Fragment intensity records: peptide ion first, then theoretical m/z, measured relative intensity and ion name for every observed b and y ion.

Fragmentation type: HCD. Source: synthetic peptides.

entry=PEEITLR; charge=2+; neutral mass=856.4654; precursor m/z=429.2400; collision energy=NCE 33
# mz	Abundance	Ion
175.119	0.18	y1
227.103	0.29	b2
288.203	0.04	y2
356.145	0.12	b3
389.251	0.18	y3
502.335	0.31	y4
631.377	0.80	y5
760.420	1.00	y6
END

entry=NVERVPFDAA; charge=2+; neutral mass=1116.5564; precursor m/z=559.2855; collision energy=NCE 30
# mz	Abundance	Ion
161.092	0.69	y2
214.119	0.52	b2
276.119	0.10	y3
299.669	0.08	b5^2
343.161	0.08	b3
348.195	0.10	b6^2
479.243	0.42	b8^2
499.262	0.29	b4
514.762	0.29	b9^2
520.240	0.40	y5
598.331	0.87	b5
619.309	0.08	y6
695.383	0.04	b6
775.410	0.15	y7
842.452	0.33	b7
904.452	1.00	y8
957.479	0.90	b8
1028.516	0.12	b9
END

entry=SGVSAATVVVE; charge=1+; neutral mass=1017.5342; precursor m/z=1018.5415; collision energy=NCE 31
# mz	Abundance	Ion
244.129	0.32	b3
247.129	0.16	y2
331.161	0.35	b4
346.197	0.16	y3
402.198	0.45	b5
473.235	0.94	b6
574.283	1.00	b7
673.352	0.84	b8
772.420	0.58	b9
END

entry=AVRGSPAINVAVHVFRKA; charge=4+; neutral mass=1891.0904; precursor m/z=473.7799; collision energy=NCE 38
# mz	Abundance	Ion
171.113	0.08	b2
218.150	0.05	y2
236.137	0.02	b5^2
284.664	0.31	b6^2
320.182	0.05	b7^2
327.214	0.09	b3
374.251	0.05	y3
379.227	0.45	y6^2
384.235	0.06	b4
428.761	0.12	y7^2
433.746	0.03	b9^2
464.280	0.20	y8^2
471.267	0.46	b5
483.280	0.01	b10^2
513.814	0.09	y9^2
518.799	0.05	b11^2
521.319	0.29	y4
568.320	0.04	b6
570.835	0.18	y10^2
620.388	0.39	y5
627.378	0.06	y11^2
639.357	1.00	b7
662.896	0.02	y12^2
752.441	0.06	b8
757.447	0.46	y6
856.515	0.17	y7
866.484	0.07	b9
927.552	0.22	y8
1026.621	0.02	y9
1140.664	0.01	y10
END

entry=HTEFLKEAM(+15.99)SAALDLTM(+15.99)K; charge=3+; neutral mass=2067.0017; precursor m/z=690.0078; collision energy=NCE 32
# mz	Abundance	Ion
147.113	0.60	y1
239.114	1.00	b2
294.148	0.60	y2
368.156	0.07	b3
395.196	0.60	y3
443.227	0.13	b7^2
478.745	0.13	b8^2
508.280	0.53	y4
515.225	0.27	b4
623.307	0.40	y5
628.309	0.73	b5
631.298	0.13	b11^2
666.816	0.33	b12^2
736.391	0.33	y6
756.404	0.13	b6
780.872	0.87	b14^2
807.428	0.67	y7
878.465	0.47	y8
956.484	0.13	b8
965.497	0.60	y9
965.979	0.33	y17^2
END

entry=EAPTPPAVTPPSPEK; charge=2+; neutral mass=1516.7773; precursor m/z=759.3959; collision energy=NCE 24
# mz	Abundance	Ion
201.087	0.01	b2
298.140	0.01	b3
373.208	0.02	y3
399.187	0.07	b4
496.240	0.01	b5
560.306	1.00	y11^2
610.830	0.01	y12^2
654.346	0.11	y6
659.356	0.46	y13^2
694.875	0.02	y14^2
755.393	0.08	y7
763.398	0.02	b8
854.462	0.02	y8
864.446	0.02	b9
1022.552	0.08	y10
1119.604	0.32	y11
1220.652	0.03	y12
1317.705	0.02	y13
END

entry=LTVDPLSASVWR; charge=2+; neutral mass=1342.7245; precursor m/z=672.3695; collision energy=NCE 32
# mz	Abundance	Ion
175.119	0.04	y1
215.139	0.30	b2
361.198	0.03	y2
429.234	0.11	b4
458.256	0.24	y8^2
460.267	0.02	y3
515.769	0.03	y9^2
526.287	0.01	b5
547.299	0.07	y4
618.336	0.12	y5
705.368	0.32	y6
818.452	0.11	y7
915.505	1.00	y8
1030.532	0.33	y9
1129.600	0.16	y10
1230.648	0.03	y11
END

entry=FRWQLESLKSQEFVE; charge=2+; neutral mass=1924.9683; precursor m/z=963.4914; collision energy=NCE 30
# mz	Abundance	Ion
148.060	0.05	y1
247.129	0.10	y2
304.177	0.18	b2
394.197	0.05	y3
490.256	0.08	b3
523.240	0.03	y4
594.830	0.03	b9^2
618.315	0.26	b4
638.346	0.15	b10^2
651.298	0.03	y5
702.375	0.23	b11^2
731.399	0.33	b5
738.330	0.03	y6
766.896	0.44	b12^2
840.431	0.44	b13^2
860.441	0.67	b6
866.425	0.15	y7
889.957	0.46	y14^2
947.473	0.31	b7
979.509	0.03	y8
1060.557	1.00	b8
1066.542	0.05	y9
1188.652	0.72	b9
1275.684	0.13	b10
1308.668	0.03	y11
1403.743	0.08	b11
1532.786	0.08	b12
END

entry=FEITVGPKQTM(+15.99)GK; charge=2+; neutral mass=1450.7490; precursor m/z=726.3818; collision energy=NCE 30
# mz	Abundance	Ion
147.113	0.06	y1
204.134	0.16	y2
277.118	1.00	b2
351.170	0.06	y3
390.202	0.19	b3
431.726	0.09	y8^2
452.217	0.09	y4
481.260	0.12	y9^2
491.250	0.22	b4
531.784	0.31	y10^2
580.276	0.06	y5
588.326	0.53	y11^2
590.318	0.03	b5
652.848	0.12	y12^2
708.371	0.09	y6
805.424	0.28	y7
862.445	0.88	y8
961.514	0.28	y9
1062.561	0.28	y10
1101.594	0.03	b10
1175.645	0.12	y11
END

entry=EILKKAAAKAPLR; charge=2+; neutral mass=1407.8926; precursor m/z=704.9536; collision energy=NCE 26
# mz	Abundance	Ion
175.119	0.13	y1
243.134	0.38	b2
356.218	0.17	b3
385.256	0.16	y3
456.293	0.30	y4
463.301	0.10	y9^2
484.313	0.07	b4
527.348	0.52	y10^2
583.890	0.61	y11^2
584.388	0.45	y5
612.408	0.25	b5
640.432	0.19	y12^2
655.425	0.25	y6
683.445	0.22	b6
726.462	0.46	y7
754.482	0.13	b7
797.499	1.00	y8
825.519	0.09	b8
925.594	0.90	y9
953.614	0.12	b9
1024.651	0.10	b10
1053.689	0.19	y10
1166.773	0.07	y11
1234.788	0.04	b12
END

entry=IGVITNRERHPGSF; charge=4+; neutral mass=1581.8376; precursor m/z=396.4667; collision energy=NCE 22
# mz	Abundance	Ion
166.086	0.18	y1
171.113	0.05	b2
253.118	0.05	y2
270.181	0.01	b3
392.891	0.05	b10^3
407.193	0.11	y4
438.562	0.10	y11^3
444.249	0.04	b12^3
471.585	0.15	y12^3
473.260	0.08	b13^3
490.592	1.00	y13^3
550.273	0.02	y9^2
588.833	0.03	b10^2
600.797	0.23	y10^2
657.339	0.54	y11^2
END

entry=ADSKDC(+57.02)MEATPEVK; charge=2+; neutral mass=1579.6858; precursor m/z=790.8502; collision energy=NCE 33
# mz	Abundance	Ion
147.113	0.23	y1
187.071	0.08	b2
246.181	0.49	y2
375.224	0.05	y3
472.277	1.00	y4
517.225	0.18	b5
573.324	0.16	y5
644.361	0.15	y6
654.302	0.12	y11^2
677.256	0.07	b6
697.818	0.37	y12^2
773.404	0.16	y7
808.296	0.06	b7
904.444	0.14	y8
937.339	0.05	b8
1008.376	0.10	b9
1064.475	0.27	y9
1109.424	0.19	b10
1179.502	0.46	y10
1307.597	0.04	y11
1335.519	0.09	b12
1394.629	0.05	y12
END